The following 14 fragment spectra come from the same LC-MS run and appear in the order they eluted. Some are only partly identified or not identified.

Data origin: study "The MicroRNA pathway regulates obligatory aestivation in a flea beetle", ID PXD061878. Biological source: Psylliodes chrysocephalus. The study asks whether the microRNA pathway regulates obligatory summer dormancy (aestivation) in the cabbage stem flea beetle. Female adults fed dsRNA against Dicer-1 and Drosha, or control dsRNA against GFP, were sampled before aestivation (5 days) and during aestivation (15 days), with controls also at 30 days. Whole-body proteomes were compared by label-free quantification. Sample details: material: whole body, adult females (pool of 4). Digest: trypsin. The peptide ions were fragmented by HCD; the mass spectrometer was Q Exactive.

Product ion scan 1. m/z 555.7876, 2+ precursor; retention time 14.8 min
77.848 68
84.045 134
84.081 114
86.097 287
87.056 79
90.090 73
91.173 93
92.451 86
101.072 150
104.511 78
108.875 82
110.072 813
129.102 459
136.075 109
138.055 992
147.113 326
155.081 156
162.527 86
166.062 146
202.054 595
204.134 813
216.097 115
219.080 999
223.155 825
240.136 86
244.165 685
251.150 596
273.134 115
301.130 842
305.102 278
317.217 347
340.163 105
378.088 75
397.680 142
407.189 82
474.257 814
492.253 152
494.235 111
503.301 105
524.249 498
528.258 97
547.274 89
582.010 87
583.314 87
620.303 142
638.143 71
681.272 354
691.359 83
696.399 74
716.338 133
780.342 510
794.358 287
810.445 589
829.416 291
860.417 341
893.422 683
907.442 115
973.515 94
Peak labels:
147.113 → y1 +K
204.134 → y2 +G
317.217 → y3 +I
696.399 → y6 +EHI
810.445 → y7 +N
474.257 → y8^2 +H
301.130 → b2 +YH
681.272 → b5 +NEH
794.358 → b6 +I
397.680 → b6^2
907.442 → b7 +I
129.102 → y1-H2O
273.134 → a2
547.274 → precursor-NH3^2
494.235 → internal NEHI
84.045 → imm. E-H2O
84.081 → imm. K-NH3
86.097 → imm. L/I
87.056 → imm. N
110.072 → imm. H
136.075 → imm. Y
Best hit: YHNEHIIGK
Confidence in the match: very likely
Protein's organism: Psylliodes chrysocephalus

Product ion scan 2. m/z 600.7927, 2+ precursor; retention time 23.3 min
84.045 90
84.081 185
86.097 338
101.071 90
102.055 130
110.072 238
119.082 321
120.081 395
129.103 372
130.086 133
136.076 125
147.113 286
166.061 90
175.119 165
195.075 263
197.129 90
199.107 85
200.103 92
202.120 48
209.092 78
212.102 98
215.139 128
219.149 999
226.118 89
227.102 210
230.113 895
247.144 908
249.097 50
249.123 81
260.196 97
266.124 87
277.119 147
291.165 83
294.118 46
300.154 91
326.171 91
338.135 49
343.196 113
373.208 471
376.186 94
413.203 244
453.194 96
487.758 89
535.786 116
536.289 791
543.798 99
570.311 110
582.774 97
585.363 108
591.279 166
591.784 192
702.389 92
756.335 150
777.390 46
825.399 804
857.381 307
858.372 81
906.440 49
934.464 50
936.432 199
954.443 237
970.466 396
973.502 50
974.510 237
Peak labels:
147.113 → y1 +K
373.208 → y3 +PE
300.154 → y5^2 +PE
825.399 → y7 +PE
413.203 → y7^2
954.443 → y8 +E
247.144 → b2 +VF
376.186 → b3 +E
129.103 → y1-H2O
130.086 → y1-NH3
936.432 → y8-H2O
219.149 → a2
591.784 → precursor-H2O^2
84.045 → imm. E-H2O
84.081 → imm. K-NH3
102.055 → imm. E
120.081 → imm. F
Best hit: VFEPEPEPEK
Confidence in the match: likely

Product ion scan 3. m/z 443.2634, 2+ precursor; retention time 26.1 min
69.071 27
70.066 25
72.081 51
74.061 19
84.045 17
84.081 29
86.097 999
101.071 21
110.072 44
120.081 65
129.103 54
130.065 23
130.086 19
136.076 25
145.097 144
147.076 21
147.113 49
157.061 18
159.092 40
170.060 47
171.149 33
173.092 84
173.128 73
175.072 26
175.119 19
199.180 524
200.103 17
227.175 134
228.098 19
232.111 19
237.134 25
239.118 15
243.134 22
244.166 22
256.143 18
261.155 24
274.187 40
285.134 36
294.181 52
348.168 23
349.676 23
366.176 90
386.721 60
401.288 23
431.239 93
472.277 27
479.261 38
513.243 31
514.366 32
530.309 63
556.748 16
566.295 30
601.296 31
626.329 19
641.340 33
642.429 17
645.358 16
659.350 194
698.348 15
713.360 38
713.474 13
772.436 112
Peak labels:
175.119 → y1 +R
431.239 → y4 +AQG
530.309 → y5 +V
659.350 → y6 +E
772.436 → y7 +L
386.721 → y7^2
227.175 → b2 +LL
641.340 → y6-H2O
199.180 → a2
200.103 → internal AQ
243.134 → internal LE
72.081 → imm. V
84.045 → imm. E-H2O
86.097 → imm. L/I
101.071 → imm. Q
Best hit: LLEVAQGR
Confidence in the match: toss-up

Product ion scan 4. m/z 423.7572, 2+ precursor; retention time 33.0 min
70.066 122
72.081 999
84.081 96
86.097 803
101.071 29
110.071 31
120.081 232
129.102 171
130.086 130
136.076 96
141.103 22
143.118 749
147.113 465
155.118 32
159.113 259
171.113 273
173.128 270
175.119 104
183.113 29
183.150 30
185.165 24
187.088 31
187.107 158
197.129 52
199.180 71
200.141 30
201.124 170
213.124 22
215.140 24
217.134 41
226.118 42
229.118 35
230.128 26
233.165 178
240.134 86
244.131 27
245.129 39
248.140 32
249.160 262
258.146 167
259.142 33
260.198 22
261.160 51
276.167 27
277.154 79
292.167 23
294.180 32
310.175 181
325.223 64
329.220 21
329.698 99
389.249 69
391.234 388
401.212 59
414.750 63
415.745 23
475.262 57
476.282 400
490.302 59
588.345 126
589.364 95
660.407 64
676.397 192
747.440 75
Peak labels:
175.119 → y1 +R
276.167 → y2 +T
389.249 → y3 +L
476.282 → y4 +S
589.364 → y5 +I
676.397 → y6 +S
171.113 → b2 +GL
258.146 → b3 +S
259.142 → y2-NH3
230.128 → y4-NH3^2
329.698 → y6-H2O^2
240.134 → b3-H2O
143.118 → a2
414.750 → precursor-H2O^2
86.097 → imm. L/I
Best hit: GLSISLTR
Confidence in the match: very likely
Protein's organism: Psylliodes chrysocephalus

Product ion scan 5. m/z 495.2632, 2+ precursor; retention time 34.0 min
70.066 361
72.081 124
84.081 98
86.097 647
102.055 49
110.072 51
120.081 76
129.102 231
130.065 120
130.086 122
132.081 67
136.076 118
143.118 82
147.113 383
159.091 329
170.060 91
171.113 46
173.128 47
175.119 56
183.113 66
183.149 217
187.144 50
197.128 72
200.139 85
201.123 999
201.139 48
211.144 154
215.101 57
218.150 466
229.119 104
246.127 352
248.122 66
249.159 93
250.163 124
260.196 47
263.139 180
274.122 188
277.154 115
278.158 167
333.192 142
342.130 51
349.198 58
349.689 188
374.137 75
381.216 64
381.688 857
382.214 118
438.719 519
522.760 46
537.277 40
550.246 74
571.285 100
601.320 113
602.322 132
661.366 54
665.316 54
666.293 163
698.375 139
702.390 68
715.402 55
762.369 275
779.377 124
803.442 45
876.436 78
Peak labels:
147.113 → y1 +K
333.192 → y2 +W
702.390 → y6
803.442 → y7 +T
129.102 → y1-H2O
130.086 → y1-NH3
84.081 → imm. K-NH3
86.097 → imm. L/I
159.091 → imm. W
Best hit: WTNAAIWK
Confidence in the match: likely
Next best: LPLMEC(+57.02)VK - long shot
Another sequence also explains some of the peaks.

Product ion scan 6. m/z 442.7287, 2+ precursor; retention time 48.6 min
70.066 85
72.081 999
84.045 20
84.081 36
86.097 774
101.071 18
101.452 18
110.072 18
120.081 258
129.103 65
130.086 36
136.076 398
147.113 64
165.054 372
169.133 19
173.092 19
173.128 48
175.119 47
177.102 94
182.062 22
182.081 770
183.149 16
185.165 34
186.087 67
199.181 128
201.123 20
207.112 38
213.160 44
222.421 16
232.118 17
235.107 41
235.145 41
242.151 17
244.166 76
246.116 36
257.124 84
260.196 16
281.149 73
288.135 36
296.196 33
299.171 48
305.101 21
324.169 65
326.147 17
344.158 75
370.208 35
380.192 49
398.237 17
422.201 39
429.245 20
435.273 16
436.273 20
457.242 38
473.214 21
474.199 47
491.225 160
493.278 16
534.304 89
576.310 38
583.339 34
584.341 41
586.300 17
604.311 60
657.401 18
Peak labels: no assignments
Best hit: none found

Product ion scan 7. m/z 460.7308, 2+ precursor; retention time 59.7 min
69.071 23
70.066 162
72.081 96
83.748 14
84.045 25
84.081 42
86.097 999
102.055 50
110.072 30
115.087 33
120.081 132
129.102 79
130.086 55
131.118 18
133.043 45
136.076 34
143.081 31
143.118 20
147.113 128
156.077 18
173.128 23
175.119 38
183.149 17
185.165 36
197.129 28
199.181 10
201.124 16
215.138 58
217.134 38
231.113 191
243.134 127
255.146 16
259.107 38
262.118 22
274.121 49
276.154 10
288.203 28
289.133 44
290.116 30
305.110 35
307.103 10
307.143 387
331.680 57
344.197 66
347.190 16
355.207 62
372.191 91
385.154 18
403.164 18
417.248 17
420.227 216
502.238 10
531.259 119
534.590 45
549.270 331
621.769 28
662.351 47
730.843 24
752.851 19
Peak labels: no assignments
Best hit: no peptide assigned

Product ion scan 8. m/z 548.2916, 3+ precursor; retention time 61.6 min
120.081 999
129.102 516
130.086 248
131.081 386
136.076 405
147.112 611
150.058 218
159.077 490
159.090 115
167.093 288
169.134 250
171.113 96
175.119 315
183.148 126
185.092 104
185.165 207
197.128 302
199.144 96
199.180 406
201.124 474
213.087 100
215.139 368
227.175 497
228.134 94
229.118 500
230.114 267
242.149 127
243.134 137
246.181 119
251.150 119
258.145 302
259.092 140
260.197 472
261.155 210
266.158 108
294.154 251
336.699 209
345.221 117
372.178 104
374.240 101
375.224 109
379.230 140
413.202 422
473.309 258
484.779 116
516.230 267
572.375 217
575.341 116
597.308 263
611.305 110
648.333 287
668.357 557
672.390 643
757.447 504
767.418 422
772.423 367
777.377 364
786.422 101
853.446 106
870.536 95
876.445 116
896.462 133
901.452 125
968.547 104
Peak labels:
147.112 → y1 +K
260.197 → y2 +I
375.224 → y3 +D
575.341 → y5 +SI
672.390 → y6 +P
336.699 → y6^2
901.452 → y8 +DN
159.077 → b2 +SA
258.145 → b3 +V
516.230 → b5 +EE
129.102 → y1-H2O
130.086 → y1-NH3
611.305 → b6-H2O
131.081 → a2
372.178 → internal EEI
413.202 → internal PSID
Best hit: SAVEEILDNPSIDIK
Confidence in the match: near certain
Protein's organism: Psylliodes chrysocephalus

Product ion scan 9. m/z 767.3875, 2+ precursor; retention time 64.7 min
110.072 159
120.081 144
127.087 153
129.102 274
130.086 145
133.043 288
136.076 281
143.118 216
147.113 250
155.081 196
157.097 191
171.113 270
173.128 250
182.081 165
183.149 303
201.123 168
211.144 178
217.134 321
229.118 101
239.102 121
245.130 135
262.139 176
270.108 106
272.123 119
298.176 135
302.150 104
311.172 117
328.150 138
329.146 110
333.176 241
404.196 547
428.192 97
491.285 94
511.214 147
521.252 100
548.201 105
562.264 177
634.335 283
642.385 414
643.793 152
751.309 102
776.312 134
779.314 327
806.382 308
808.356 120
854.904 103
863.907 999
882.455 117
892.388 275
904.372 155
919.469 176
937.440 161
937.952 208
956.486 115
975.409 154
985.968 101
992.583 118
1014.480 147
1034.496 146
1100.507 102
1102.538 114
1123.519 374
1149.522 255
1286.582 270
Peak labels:
147.113 → y1 +K
262.139 → y2 +D
333.176 → y3 +A
642.385 → y6 +PLV
511.214 → b6
779.314 → b8 +MH
1102.538 → b11 +IPL
129.102 → y1-H2O
130.086 → y1-NH3
110.072 → imm. H
Best hit: (-17.03)-QGGLGDMHIPLVADK
Confidence in the match: very likely
Protein's organism: Psylliodes chrysocephalus

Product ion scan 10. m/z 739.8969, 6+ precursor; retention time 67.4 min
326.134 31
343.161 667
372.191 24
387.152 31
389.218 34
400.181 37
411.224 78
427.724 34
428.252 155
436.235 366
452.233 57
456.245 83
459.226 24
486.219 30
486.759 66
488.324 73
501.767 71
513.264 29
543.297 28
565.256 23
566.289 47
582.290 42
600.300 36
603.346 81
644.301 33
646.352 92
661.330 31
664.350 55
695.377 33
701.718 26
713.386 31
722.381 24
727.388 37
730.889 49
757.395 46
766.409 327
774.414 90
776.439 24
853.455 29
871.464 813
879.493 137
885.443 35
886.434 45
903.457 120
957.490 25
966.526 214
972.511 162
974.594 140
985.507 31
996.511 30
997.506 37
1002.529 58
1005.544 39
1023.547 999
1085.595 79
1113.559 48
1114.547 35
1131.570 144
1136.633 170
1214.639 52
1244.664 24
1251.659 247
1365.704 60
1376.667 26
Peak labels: no assignments
Best hit: no peptide assigned

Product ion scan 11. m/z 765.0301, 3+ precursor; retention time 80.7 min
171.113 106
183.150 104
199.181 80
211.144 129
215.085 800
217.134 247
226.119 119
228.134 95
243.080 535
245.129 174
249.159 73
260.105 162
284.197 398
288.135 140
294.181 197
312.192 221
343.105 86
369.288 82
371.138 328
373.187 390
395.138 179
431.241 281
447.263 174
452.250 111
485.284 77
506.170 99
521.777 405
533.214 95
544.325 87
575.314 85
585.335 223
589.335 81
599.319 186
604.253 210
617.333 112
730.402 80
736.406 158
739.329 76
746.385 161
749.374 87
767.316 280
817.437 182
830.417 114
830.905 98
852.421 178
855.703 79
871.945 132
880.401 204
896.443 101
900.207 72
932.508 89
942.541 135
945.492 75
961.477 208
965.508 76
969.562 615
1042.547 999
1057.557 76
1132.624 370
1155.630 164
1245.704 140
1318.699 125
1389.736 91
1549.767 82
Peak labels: no assignments
Best hit: no peptide assigned

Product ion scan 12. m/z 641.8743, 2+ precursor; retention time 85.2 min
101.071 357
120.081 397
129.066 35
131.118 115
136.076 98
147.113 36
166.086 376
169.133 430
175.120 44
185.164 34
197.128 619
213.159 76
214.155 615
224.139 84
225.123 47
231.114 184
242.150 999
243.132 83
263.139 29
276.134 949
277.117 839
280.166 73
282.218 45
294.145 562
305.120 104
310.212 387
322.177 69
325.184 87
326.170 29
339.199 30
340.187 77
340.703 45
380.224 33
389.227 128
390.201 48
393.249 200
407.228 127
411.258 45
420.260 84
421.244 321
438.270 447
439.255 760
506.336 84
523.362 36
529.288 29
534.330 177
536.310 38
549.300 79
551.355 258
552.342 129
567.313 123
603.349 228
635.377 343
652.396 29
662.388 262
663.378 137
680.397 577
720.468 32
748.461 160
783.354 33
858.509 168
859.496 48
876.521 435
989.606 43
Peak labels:
166.086 → y1 +F
294.145 → y2 +Q
407.228 → y3 +I
603.349 → y5 +PV
242.150 → b2 +QL
339.199 → b3 +P
438.270 → b4 +V
551.355 → b5 +I
680.397 → b6 +E
876.521 → b8 +PV
989.606 → b9 +I
276.134 → y2-H2O
277.117 → y2-NH3
390.201 → y3-NH3
224.139 → b2-H2O
225.123 → b2-NH3
322.177 → b3-NH3
420.260 → b4-H2O
421.244 → b4-NH3
534.330 → b5-NH3
662.388 → b6-H2O
858.509 → b8-H2O
859.496 → b8-NH3
101.071 → a1
214.155 → a2
523.362 → a5
169.133 → internal PV-CO
185.164 → internal VI-CO
197.128 → internal PV
213.159 → internal VI
243.132 → internal IE
310.212 → internal LPV
326.170 → internal EPV
340.187 → internal IEP
439.255 → internal PVIE
536.310 → internal PVIEP
635.377 → internal PVIEPV
120.081 → imm. F
Best hit: QLPVIEPVIQF
Confidence in the match: near certain
Protein's organism: Psylliodes chrysocephalus

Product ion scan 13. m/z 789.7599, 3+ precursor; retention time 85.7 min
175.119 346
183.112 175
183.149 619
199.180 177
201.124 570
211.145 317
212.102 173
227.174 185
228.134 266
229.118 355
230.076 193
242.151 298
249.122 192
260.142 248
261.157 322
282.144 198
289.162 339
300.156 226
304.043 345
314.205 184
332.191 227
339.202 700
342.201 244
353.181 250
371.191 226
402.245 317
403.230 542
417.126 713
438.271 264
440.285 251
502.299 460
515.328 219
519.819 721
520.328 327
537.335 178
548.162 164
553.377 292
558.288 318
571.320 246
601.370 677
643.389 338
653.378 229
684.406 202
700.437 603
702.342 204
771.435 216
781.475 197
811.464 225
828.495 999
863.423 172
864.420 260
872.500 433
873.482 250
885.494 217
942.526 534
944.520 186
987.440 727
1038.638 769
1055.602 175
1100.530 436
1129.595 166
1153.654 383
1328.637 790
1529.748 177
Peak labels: no assignments
Best hit: no peptide assigned

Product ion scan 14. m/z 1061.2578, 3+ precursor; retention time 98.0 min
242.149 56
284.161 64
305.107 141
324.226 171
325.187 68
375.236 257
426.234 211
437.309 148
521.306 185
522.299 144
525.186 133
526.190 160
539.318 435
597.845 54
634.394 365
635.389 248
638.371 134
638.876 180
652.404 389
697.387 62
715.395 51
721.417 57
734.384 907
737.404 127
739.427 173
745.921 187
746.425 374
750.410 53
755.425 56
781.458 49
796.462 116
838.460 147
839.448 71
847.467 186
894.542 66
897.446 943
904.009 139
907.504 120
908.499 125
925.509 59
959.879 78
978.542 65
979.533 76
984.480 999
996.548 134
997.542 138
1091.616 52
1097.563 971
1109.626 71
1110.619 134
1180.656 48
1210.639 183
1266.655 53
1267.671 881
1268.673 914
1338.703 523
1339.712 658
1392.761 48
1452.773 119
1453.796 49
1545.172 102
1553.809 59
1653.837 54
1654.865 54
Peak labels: no assignments
Best hit: none found